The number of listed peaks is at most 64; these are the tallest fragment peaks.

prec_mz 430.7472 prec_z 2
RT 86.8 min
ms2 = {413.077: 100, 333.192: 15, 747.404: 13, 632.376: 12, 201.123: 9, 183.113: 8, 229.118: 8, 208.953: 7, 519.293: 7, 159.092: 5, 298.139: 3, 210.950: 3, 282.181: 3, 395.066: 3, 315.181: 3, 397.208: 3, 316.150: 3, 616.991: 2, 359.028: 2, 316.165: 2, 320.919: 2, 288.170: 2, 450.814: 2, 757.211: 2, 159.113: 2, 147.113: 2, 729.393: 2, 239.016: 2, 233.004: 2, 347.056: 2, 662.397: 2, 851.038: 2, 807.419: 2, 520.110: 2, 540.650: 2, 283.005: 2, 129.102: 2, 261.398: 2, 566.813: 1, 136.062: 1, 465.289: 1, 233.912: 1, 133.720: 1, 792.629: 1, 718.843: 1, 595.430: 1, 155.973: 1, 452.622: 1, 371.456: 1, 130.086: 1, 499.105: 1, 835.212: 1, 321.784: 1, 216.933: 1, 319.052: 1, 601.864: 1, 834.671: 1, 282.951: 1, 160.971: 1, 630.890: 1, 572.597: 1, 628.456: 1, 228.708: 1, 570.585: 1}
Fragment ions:
m/z 129.102: y1-H2O
m/z 130.086: y1-NH3
m/z 147.113: y1
m/z 159.092: immonium W
m/z 201.123: a2
m/z 229.118: b2
m/z 298.139: int. DLS-H2O
m/z 315.181: y2-H2O
m/z 316.150: int. DLS
m/z 316.165: y2-NH3
m/z 333.192: y2
m/z 519.293: y4
m/z 632.376: y5
m/z 729.393: y6-H2O
m/z 747.404: y6
Peptide call: LDLSVWK
Chance of being right: 0.99
Competing matches: nothing close
PTMs: none
Formula: C41H65N9O11
Matched intensity: 31%
From protein: CTP synthase (CHLRE_09g406050v5, A0A2K3DF88)
Protein positions: 281-287
Measured neutral mass: 859.480 Da

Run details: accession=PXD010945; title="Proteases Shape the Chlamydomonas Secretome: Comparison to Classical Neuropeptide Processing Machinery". The sample originates from Chlamydomonas reinhardtii. Sample conditions: material: soluble secretome of mating gametes; extract: SDS-PAGE gel slice, tryptic digest. The sample was digested using trypsin. MS instrument: Orbitrap Fusion.